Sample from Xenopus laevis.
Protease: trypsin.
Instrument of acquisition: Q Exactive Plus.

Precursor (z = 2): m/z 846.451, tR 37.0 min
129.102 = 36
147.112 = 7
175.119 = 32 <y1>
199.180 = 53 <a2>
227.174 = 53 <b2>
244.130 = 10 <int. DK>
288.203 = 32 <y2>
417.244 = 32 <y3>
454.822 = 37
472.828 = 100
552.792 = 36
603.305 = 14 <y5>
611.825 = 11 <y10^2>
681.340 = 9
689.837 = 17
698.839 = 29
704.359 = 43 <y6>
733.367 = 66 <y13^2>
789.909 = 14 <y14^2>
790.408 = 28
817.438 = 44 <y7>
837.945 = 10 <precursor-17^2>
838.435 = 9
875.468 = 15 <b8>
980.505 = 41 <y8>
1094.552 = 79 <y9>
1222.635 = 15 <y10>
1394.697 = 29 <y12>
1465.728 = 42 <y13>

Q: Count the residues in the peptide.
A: Number of residues: 15.

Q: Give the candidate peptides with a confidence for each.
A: ILAGDKNYITADELR (99%)